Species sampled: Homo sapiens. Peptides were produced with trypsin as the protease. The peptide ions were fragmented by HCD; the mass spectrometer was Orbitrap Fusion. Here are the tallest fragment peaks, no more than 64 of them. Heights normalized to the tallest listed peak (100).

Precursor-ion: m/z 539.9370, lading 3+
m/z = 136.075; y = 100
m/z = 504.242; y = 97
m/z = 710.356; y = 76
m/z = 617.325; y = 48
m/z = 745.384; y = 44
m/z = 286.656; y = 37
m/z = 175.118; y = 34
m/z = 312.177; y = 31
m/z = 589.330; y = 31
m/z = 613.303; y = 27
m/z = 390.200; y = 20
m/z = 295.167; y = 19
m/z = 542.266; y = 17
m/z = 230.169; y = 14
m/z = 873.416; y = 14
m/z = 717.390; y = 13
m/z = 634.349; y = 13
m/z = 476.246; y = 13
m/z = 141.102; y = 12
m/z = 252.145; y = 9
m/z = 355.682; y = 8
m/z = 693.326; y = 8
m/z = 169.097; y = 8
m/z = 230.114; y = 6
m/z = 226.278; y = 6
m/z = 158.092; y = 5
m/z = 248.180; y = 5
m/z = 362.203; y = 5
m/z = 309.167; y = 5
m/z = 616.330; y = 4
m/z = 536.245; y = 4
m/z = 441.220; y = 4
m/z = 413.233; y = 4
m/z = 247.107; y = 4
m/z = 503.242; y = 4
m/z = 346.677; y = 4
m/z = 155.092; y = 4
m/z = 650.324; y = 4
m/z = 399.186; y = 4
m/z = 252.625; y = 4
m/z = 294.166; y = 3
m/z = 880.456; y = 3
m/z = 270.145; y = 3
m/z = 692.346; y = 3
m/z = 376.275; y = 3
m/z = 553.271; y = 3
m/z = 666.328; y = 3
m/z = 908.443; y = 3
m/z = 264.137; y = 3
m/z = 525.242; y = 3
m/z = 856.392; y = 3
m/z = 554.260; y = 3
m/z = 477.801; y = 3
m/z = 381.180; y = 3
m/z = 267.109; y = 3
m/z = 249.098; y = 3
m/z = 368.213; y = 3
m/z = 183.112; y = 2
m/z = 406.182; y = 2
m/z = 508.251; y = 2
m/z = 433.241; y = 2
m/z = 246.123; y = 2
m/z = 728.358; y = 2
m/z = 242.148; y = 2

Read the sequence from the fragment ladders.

The neutral mass calculated from the precursor m/z 539.9370 and charge 3+ is 1616.789 Da.

The y ions, taken from the C-terminus, build up from water plus a proton (19.018):
y1 175.118: +156.100 = R
y2 312.177: +137.059 = H
y3 441.220: +129.043 = E
y4 542.266: +101.046 = T
y5 613.303: +71.037 = A
y6 710.356: +97.053 = P
y7 873.416: +163.060 = Y
Intact peptide (MH+) less the final y ion: 744.38 = a stretch of undetermined residues

Start at 1.007 (a proton) and follow the b series from the N-terminus:
b1 390.200: +389.193 = C(+57.02) with the terminal +229.16
b2 504.242: +114.042 = N
b3 617.325: +113.083 = L/I
b4 745.384: +128.059 = Q
b5 908.443: +163.059 = Y

Result: (+229.16)-C(+57.02)NIQYPATEHR, 1616.793 Da (calculated). The masses do not tell L from I, so that choice is not read from the ladders.

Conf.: 0.99
Peaks accounted for:
136.075: imm. Y
141.102: internal-PA-CO
158.092: y1-NH3
169.097: internal-PA
175.118: y1
230.169: intact tag
242.148: internal-IQ
249.098: internal-EH-H2O
267.109: internal-EH
270.145: internal-PAT
294.166: y2-H2O
312.177: y2
346.677: y6-H2O²⁺
355.682: y6²⁺
362.203: a1
390.200: b1
399.186: internal-PATE
441.220: y3
476.246: a2
504.242: b2
525.242: y4-NH3
536.245: internal-PATEH
542.266: y4
589.330: a3
613.303: y5
617.325: b3
692.346: y6-H2O
693.326: y6-NH3
710.356: y6
717.390: a4
728.358: b4-NH3
745.384: b4
856.392: y7-NH3
873.416: y7
880.456: a5
908.443: b5